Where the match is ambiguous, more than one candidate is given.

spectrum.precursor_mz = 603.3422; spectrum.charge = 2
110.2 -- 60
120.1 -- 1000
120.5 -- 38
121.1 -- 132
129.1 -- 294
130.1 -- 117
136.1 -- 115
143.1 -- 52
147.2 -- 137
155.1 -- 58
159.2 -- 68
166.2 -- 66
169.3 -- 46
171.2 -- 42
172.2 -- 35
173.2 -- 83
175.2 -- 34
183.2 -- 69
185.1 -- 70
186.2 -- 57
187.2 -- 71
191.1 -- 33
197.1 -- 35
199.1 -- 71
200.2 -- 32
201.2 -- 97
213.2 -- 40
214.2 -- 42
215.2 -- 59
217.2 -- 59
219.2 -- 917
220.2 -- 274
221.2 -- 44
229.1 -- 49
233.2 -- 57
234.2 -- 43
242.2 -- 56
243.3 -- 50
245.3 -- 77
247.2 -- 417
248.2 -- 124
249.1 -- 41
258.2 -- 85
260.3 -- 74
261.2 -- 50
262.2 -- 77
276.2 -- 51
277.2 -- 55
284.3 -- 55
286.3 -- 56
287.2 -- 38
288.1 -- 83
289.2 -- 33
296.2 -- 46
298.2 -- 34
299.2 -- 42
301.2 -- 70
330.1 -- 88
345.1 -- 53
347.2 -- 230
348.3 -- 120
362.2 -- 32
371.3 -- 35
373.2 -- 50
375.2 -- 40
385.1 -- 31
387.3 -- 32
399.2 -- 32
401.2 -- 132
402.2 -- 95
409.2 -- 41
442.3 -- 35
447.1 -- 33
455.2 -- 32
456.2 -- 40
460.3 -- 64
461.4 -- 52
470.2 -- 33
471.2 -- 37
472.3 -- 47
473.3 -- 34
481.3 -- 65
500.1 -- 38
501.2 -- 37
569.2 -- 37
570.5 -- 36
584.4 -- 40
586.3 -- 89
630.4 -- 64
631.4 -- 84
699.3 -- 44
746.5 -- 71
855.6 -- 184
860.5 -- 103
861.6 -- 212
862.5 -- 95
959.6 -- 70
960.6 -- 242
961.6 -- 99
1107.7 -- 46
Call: VFVDDGLISLK (0.99)
Modifications: none
Molecular formula: C56H92N12O17
Calculated monoisotopic mass: 1204.6703 Da
Matched intensity: 40%
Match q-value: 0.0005
From protein: Pyruvate kinase (LOC552007, A0A7M7LRZ9)
Organism: Apis mellifera
Order not fixed by the main ion series: V1-F2, G6-L7
What each peak is: 120.1 immonium F; 129.1 y1-H2O; 147.2 y1; 219.2 a2; 229.1 b2-H2O; 242.2 y2-H2O; 247.2 b2; 260.3 y2; 330.1 y3-NH3; 347.2 y3; 460.3 y4; 630.4 y6; 746.5 b7; 860.5 y8; 959.6 y9

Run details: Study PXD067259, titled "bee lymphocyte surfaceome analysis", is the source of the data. Taxon: Apis mellifera. Sample details: material: hemocytes; extract: cell-surface tryptic shaving peptides. The peptides result from digestion with trypsin. Fragmentation by HCD; spectra measured on Orbitrap Exploris 240. Fragments were measured at unit resolution, so match them within 0.5 m/z.